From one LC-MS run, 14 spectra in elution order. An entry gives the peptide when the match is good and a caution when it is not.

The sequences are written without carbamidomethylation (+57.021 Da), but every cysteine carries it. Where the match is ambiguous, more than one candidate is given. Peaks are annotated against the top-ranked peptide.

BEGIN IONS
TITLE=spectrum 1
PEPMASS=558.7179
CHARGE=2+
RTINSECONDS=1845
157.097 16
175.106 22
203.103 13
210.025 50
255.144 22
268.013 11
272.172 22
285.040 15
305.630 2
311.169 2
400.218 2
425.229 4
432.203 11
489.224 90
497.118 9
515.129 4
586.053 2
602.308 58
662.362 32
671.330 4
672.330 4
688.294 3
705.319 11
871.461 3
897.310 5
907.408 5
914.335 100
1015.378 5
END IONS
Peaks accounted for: 175.106 a2; 203.103 b2; 897.310 y7-NH3; 914.335 y7; 1015.378 y8
ID: TTCCASCTR
Confidence: 0.80
Lower-ranked matches: none found

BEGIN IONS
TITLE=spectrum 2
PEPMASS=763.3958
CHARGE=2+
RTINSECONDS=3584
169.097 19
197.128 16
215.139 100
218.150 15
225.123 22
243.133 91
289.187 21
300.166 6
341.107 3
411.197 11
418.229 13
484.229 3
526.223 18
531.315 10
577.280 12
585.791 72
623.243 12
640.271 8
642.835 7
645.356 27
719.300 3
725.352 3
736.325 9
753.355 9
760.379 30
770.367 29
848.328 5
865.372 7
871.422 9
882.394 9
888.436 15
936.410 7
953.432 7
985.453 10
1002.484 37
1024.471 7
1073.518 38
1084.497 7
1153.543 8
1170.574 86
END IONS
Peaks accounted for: 169.097 PA internal; 215.139 a2; 218.150 y2; 225.123 b2-H2O; 243.133 b2; 289.187 y3; 411.197 PANQ internal; 418.229 y4; 526.223 PANQD internal; 531.315 y5; 577.280 y11-NH3(2+); 585.791 y11(2+); 640.271 PANQDN internal; 645.356 y6; 760.379 y7; 871.422 y8-NH3; 888.436 y8; 985.453 y9-NH3; 1002.484 y9; 1073.518 y10; 1153.543 y11-NH3; 1170.574 y11
ID: ELLPANQDNLEAAK
Confidence: 0.99
Lower-ranked matches: none found
Elemental formula: C65H108N18O24; Order not shown by the fragments: E1-L2, A13-K14

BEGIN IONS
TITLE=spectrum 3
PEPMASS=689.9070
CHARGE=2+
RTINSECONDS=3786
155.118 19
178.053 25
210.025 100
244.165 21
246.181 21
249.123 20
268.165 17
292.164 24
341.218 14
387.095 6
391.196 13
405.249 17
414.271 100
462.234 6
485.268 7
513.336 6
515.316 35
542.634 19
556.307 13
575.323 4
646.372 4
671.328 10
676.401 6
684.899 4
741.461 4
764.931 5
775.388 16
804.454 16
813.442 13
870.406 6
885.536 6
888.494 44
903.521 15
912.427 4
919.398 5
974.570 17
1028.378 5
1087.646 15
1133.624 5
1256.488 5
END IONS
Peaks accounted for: 246.181 y2; 268.165 VPA internal; 292.164 b2; 391.196 VQY internal; 405.249 b3; 414.271 y4; 462.234 AVQY internal; 513.336 y5; 676.401 y6; 804.454 y7; 903.521 y8; 974.570 y9; 1087.646 y10; 1133.624 b10
ID: YKLAVQYVPAVK
Confidence: 0.99
Lower-ranked matches: none found
Elemental formula: C67H107N15O16; Order not shown by the fragments: Y1-K2, P9-A10, V11-K12

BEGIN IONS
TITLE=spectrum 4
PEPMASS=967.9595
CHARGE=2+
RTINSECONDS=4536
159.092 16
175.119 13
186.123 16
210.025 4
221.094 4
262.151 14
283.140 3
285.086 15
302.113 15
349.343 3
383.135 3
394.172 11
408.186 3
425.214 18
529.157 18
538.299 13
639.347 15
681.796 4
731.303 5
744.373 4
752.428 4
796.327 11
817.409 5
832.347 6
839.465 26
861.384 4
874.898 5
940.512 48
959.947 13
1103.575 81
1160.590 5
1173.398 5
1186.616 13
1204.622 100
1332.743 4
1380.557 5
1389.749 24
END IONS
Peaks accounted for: 159.092 imm(W); 175.119 y1; 186.123 GK internal; 262.151 y2; 302.113 b2; 408.186 y3-NH3; 425.214 y3; 538.299 y4; 639.347 y5; 731.303 b6; 744.373 y13-NH3(2+); 752.428 y6; 817.409 y14(2+); 832.347 b7; 839.465 y7; 940.512 y8; 1103.575 y9; 1186.616 y10-H2O; 1204.622 y10; 1389.749 y12
ID: WDEDGKTYTSLTLYSR
Confidence: 0.99
Lower-ranked matches: none found
Elemental formula: C86H127N21O30; Order not shown by the fragments: W1-D2, E3-D4, G5-K6

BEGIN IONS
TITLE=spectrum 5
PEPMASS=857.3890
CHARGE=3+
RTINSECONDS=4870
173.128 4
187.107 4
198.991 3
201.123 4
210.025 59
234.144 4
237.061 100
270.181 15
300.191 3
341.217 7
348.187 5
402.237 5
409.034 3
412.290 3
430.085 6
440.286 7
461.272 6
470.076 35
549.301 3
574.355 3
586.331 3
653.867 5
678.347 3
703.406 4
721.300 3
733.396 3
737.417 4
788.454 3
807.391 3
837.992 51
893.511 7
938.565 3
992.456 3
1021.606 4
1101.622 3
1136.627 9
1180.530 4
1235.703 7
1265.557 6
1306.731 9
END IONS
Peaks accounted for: 187.107 b2; 300.191 b3; 402.237 y4; 549.301 y5; 678.347 y6; 807.391 y7; 1265.557 y11
ID: SVIM(ox)CGVAQEDVSENQEEFGPTK
Confidence: 0.90
Lower-ranked matches: none found
Elemental formula: C106H168N28O42S2; Order not shown by the fragments: S1-V2, M4-V12, S13-Q16, G20-K23

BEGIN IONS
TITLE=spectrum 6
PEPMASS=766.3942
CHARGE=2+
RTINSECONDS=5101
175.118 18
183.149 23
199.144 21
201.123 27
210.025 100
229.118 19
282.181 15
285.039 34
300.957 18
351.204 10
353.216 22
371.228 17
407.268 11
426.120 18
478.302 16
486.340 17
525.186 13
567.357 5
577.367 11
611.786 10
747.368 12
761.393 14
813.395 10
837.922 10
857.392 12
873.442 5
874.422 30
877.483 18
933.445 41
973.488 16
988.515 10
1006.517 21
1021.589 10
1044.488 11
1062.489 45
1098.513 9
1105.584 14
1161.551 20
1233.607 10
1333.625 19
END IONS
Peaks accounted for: 175.118 y1; 199.144 b2; 282.181 b3-H2O; 353.216 b4-H2O; 371.228 b4; 486.340 y4; 761.393 y6; 933.445 y8; 1044.488 y9-H2O; 1062.489 y9; 1161.551 y10; 1333.625 y12
ID: VVTAVEGDCDVVLR
Confidence: 0.99
Lower-ranked matches: none found
Elemental formula: C64H110N18O23S; Order not shown by the fragments: T3-A4, G7-D8, C9-D10, V11-L13

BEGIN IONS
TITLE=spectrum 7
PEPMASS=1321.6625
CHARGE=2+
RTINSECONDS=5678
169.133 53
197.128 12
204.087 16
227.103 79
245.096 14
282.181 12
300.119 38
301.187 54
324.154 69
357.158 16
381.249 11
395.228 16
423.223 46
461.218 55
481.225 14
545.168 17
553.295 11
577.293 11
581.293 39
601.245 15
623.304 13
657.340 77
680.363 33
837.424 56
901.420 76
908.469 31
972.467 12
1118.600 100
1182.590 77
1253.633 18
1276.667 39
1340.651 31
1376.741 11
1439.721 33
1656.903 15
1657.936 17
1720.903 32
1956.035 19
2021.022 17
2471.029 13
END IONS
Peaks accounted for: 282.181 PAI internal; 300.119 PDS internal; 301.187 y3; 324.154 PEP internal; 357.158 PVC internal; 381.249 PAIV internal; 423.223 PEPV internal; 461.218 y4; 581.293 PDSPAI internal; 601.245 PM(ox)PVC internal; 623.304 b6; 657.340 y6; 837.424 y8-CH4SO; 901.420 y8; 908.469 y9-CH4SO; 972.467 y9; 1118.600 y11-CH4SO; 1182.590 y11; 1253.633 y12; 1276.667 y13-CH4SO; 1340.651 y13; 1439.721 y14; 1656.903 y17-CH4SO; 1720.903 y17
ID: EAPEPVPDSPAIVSAPLAPM(ox)PVCPGK
Confidence: 0.90
Lower-ranked matches: none found
Elemental formula: C117H188N28O37S2; Order not shown by the fragments: E1-V6, P7-S9, P10-I12, P16-L17, P19-M20, P21-V22, P24-K26

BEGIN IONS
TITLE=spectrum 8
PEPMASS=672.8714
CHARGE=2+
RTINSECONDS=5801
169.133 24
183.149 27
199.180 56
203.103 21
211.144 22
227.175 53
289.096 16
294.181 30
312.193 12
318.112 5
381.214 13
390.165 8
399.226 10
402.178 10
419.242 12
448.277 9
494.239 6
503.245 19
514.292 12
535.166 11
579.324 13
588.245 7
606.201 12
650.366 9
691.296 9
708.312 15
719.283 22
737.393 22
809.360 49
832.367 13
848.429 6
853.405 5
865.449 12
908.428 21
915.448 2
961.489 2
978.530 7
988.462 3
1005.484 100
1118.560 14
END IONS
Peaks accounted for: 183.149 LP-CO internal; 199.180 a2; 211.144 LP internal; 227.175 b2; 419.242 y3; 494.239 y8-H2O(2+); 503.245 y8(2+); 708.312 y5; 809.360 y6; 908.428 y7; 988.462 y8-NH3; 1005.484 y8; 1118.560 y9
ID: LLLPVTCEFPR
Confidence: 0.99
Lower-ranked matches: none found
Elemental formula: C62H101N15O16S; Order not shown by the fragments: C7-E8, F9-R11

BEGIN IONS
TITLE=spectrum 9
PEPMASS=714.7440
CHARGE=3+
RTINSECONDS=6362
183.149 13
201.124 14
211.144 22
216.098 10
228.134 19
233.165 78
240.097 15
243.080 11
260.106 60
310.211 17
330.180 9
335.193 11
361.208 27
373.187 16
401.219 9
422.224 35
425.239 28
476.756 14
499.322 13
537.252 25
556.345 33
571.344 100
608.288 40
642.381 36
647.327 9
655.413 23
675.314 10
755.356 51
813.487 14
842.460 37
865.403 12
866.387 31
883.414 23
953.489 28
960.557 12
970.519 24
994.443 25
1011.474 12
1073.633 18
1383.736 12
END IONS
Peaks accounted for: 183.149 PL-CO internal; 201.124 LS internal; 211.144 PL internal; 228.134 VQ internal; 233.165 a2; 310.211 PLV internal; 330.180 b3-H2O; 361.208 y3; 401.219 b4-H2O; 425.239 PLVD internal; 476.756 y9-H2O(2+); 571.344 y5; 642.381 y6; 842.460 y8; 953.489 y9-NH3; 960.557 b10; 970.519 y9; 1073.633 b11; 1383.736 y14
ID: FLSAVKIGSGLVQEAAPLVDK
Confidence: 0.90
Lower-ranked matches: none found
Elemental formula: C98H164N24O29; Order not shown by the fragments: F1-I7, G8-G10, E14-A15, P17-L18, V19-K21
Likely interfering peptide: MQLSQSLDNLQQFADSTSK, charge 3, m/z 714.34; its peaks: 260.106 b2; 335.193 y3; 373.187 b3; 422.224 y4; 537.252 y5; 608.288 y6; 675.314 b6; 755.356 y7; 883.414 y8; 1011.474 y9

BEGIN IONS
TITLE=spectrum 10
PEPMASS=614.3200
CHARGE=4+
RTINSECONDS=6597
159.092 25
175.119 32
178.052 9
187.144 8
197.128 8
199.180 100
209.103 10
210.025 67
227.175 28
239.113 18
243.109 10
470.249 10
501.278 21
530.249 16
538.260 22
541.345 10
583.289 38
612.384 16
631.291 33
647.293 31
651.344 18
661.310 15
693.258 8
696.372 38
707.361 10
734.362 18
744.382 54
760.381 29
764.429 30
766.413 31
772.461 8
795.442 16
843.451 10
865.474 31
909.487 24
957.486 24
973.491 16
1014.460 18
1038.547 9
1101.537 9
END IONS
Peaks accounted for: 175.119 y1; 199.180 a2; 227.175 b2; 647.293 y5; 760.381 y6; 764.429 b7; 795.442 y7-CH4SO; 909.487 y8-CH4SO; 973.491 y8; 1101.537 y9
ID: IILTHADLTM(ox)DIQNVITHSM(ox)R
Confidence: 0.90
Lower-ranked matches: none found
Elemental formula: C104H176N30O34S2; Order not shown by the fragments: L3-D7, L8-I12, N14-V15, T17-M20

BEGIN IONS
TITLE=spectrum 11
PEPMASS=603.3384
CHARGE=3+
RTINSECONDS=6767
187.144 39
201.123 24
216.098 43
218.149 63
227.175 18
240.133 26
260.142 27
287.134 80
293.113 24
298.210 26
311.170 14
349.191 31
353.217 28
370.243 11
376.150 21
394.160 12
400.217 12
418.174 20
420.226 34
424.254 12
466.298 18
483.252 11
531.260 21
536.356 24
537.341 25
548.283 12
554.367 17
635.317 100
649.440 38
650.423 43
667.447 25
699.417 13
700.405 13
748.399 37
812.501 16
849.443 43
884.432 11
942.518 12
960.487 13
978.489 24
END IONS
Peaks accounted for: 201.123 y2-NH3; 216.098 SQ internal; 218.149 y2; 227.175 LL internal; 240.133 b2-NH3; 260.142 MK internal; 287.134 SQA internal; 293.113 YE internal; 298.210 LLA internal; 349.191 y3; 353.217 b3-NH3; 370.243 b3; 376.150 YET-H2O internal; 394.160 YET internal; 400.217 ISQA internal; 418.174 SQAM internal; 420.226 y4; 466.298 b4-NH3; 531.260 y5-NH3; 536.356 b5-H2O; 537.341 b5-NH3; 548.283 y5; 554.367 b5; 635.317 y6; 649.440 b6-H2O; 650.423 b6-NH3; 667.447 b6; 748.399 y7; 812.501 b7-H2O; 849.443 y8; 942.518 b8-NH3; 960.487 y9-H2O; 978.489 y9
ID: QKLLALYETISQAMKA
Confidence: 0.99
Lower-ranked matches: none found
Elemental formula: C81H138N20O24S; Order not shown by the fragments: Q1-L3, L4-A5, K15-A16

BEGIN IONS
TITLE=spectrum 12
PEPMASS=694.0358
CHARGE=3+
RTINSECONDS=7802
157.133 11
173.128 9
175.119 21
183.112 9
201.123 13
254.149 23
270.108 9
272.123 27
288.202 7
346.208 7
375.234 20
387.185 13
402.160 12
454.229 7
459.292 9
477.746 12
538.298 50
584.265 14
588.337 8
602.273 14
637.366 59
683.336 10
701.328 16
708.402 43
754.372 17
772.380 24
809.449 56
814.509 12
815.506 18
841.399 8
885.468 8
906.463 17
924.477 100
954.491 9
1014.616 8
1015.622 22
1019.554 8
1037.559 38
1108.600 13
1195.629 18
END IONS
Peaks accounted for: 173.128 SL-CO internal; 175.119 y1; 183.112 SL-H2O internal; 201.123 SL internal; 270.108 b3-NH3; 288.202 y2; 375.234 y3; 387.185 SAID internal; 402.160 b4; 454.229 y8-NH3(2+); 538.298 y4; 584.265 b6-H2O; 602.273 b6; 637.366 y5; 683.336 b7-H2O; 708.402 y6; 754.372 b8-H2O; 772.380 b8; 809.449 y7; 885.468 b9; 906.463 y8-H2O; 924.477 y8; 954.491 b10-H2O; 1019.554 y9-H2O; 1037.559 y9; 1108.600 y10; 1195.629 y11
ID: TGQDSLVALSAIDTAVYSLR
Confidence: 0.99
Lower-ranked matches: none found
Elemental formula: C90H150N24O32; Order not shown by the fragments: T1-D4, S5-L6, V7-A8

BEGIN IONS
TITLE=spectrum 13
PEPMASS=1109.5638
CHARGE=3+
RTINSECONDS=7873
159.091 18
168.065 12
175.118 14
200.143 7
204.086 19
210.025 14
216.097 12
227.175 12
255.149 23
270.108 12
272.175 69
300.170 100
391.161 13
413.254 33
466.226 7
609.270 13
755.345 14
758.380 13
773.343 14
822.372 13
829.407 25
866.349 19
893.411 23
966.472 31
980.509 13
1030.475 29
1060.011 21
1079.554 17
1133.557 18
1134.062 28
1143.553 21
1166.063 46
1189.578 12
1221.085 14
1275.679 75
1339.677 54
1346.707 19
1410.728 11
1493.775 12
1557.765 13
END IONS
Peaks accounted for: 159.091 imm(W); 175.118 y1; 216.097 NT internal; 227.175 LI internal; 270.108 PDG internal; 272.175 a2; 300.170 b2; 391.161 FNE internal; 413.254 b3; 758.380 y7-CH4SO; 822.372 y7; 893.411 y8; 966.472 y9-CH4SO; 980.509 b8-NH3; 1030.475 y9; 1079.554 y10-CH4SO; 1143.553 y10; 1221.085 y22-NH3(2+); 1275.679 y12-CH4SO; 1339.677 y12; 1346.707 y13-CH4SO; 1493.775 y14-CH4SO
ID: WLILNTQQPDGIFNEFAPVIHAEM(ox)TGNVR
Confidence: 0.90
Lower-ranked matches: none found
Elemental formula: C150H228N40O44S; Order not shown by the fragments: W1-L2, L4-A17, P18-V19, E23-V28

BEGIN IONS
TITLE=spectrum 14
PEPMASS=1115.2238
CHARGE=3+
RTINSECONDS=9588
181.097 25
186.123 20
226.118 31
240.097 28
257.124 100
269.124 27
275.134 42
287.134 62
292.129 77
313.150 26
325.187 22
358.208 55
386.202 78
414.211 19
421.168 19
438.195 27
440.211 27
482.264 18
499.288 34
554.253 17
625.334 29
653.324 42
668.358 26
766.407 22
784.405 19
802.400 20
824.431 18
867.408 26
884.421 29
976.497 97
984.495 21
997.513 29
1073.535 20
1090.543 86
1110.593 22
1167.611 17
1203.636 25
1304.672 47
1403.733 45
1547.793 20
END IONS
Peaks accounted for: 257.124 y2-H2O; 269.124 b3-H2O; 275.134 y2; 287.134 b3; 292.129 YAG internal; 358.208 a4; 386.202 b4; 414.211 YHI internal; 421.168 y3-NH3; 438.195 y3; 482.264 b5-NH3; 499.288 b5; 784.405 y6-NH3; 802.400 b8; 976.497 y16(2+); 984.495 b10-H2O; 1073.535 b11; 1547.793 y12
ID: ATNVLSDTTVAAM(ox)TYAGILQDQVYHILYQQ
Confidence: 0.90
Lower-ranked matches: none found
Elemental formula: C148H231N37O49S; Order not shown by the fragments: A1-N3, S6-T8, T9-A11, A12-T14, Y15-I18, L19-L27

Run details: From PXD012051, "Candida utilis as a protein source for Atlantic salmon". In terms of species, the sample is from Salmo salar. Conditions of this sample: material: blood plasma. Cleavage enzyme: trypsin. Instrument used: Q Exactive.